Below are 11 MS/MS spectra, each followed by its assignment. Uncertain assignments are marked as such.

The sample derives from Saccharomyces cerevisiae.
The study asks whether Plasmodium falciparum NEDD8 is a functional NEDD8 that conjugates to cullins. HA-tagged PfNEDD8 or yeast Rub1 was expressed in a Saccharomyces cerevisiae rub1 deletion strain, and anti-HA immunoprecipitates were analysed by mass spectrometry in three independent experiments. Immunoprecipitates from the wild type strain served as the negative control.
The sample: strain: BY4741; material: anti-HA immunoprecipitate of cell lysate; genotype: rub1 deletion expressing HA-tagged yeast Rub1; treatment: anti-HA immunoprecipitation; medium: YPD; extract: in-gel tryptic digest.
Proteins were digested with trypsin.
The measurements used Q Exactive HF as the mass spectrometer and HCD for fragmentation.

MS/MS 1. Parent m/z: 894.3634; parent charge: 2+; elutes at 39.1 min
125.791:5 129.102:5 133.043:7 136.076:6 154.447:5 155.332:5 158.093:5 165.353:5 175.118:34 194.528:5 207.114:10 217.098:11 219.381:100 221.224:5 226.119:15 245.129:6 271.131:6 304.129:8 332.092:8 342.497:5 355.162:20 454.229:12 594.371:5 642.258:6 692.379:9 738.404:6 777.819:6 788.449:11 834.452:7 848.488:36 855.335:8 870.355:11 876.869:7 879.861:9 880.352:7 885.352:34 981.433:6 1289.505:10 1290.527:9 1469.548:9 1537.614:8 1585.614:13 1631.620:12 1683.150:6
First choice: none found

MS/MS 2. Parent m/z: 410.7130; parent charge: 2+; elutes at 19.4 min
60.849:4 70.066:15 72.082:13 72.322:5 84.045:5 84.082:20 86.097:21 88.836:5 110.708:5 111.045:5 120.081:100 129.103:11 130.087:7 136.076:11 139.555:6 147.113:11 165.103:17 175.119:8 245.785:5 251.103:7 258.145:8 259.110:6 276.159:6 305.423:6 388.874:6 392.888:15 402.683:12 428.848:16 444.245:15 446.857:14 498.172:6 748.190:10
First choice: unassigned

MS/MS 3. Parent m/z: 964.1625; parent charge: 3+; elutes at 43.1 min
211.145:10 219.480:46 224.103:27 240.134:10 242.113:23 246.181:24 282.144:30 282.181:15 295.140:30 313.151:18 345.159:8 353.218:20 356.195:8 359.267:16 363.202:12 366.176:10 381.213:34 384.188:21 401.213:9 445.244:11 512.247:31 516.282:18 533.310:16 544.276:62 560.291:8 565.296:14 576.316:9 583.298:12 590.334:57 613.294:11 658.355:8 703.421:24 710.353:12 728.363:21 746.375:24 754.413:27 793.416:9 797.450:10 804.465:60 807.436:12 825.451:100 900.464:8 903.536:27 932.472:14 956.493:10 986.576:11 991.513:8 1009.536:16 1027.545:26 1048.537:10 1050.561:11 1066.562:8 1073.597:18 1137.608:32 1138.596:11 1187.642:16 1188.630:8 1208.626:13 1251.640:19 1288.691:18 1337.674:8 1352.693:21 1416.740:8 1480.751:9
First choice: not identified

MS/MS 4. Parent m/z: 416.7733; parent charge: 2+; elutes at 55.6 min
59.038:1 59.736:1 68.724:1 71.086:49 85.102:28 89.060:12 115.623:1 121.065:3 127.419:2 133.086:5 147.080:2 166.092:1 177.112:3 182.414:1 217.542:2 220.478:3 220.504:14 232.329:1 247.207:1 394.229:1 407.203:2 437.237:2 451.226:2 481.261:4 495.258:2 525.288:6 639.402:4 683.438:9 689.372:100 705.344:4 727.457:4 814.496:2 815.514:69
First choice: unidentified

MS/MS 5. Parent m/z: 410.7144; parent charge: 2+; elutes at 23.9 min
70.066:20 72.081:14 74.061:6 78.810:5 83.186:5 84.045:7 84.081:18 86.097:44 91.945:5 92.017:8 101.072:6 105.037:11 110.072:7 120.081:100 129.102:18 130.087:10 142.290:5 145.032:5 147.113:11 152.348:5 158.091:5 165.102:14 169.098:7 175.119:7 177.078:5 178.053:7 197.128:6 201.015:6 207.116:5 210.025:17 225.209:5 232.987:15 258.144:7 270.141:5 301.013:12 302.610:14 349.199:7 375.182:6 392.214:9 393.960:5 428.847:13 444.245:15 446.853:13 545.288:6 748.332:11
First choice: none found

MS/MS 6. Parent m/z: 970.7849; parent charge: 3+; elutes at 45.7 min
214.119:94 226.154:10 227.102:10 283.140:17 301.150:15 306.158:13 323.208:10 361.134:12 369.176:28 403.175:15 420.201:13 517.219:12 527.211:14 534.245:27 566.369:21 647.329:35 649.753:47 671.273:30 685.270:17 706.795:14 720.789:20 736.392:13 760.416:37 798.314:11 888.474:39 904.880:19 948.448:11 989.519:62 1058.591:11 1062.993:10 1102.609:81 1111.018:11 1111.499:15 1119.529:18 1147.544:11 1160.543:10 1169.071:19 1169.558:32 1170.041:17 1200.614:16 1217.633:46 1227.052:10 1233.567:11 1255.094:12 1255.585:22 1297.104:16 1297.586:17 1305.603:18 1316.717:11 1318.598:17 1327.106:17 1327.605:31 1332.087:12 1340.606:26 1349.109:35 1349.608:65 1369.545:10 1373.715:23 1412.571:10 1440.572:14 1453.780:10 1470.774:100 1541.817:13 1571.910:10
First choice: not identified

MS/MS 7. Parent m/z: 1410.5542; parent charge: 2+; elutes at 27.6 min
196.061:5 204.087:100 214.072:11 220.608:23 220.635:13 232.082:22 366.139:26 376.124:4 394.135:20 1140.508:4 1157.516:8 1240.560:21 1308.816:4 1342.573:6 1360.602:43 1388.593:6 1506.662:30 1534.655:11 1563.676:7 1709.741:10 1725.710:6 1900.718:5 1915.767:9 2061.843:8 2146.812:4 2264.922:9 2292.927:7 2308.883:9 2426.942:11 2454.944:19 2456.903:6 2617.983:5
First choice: unidentified

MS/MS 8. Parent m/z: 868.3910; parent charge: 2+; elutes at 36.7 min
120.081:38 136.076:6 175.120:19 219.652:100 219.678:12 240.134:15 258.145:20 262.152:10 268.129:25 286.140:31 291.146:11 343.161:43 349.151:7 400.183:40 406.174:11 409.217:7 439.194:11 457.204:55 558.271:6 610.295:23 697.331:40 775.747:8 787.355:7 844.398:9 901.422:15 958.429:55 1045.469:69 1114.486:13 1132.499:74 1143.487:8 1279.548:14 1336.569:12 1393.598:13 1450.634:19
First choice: unidentified

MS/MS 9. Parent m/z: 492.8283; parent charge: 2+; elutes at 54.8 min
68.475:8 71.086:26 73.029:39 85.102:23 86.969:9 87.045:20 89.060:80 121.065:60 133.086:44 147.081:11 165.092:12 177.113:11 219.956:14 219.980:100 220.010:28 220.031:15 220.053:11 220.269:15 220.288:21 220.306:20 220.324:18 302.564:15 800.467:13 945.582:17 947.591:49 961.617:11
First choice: unknown

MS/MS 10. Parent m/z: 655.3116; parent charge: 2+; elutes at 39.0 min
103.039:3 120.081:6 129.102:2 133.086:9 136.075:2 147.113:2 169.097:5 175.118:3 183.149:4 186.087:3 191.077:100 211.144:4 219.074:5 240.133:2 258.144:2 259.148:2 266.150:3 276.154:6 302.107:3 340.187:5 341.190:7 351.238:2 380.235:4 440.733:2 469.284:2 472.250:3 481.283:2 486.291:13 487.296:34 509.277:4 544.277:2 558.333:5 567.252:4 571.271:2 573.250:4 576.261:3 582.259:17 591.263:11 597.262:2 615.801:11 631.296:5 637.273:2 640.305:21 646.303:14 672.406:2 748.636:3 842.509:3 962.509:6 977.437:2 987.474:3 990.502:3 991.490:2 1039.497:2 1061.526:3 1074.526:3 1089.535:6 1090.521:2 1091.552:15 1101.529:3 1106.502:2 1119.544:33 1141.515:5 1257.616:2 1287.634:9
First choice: unknown

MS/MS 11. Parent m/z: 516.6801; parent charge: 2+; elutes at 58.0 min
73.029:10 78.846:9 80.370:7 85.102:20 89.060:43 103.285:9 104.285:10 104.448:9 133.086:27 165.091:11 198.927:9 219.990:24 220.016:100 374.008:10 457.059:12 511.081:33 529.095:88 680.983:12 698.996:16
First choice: not identified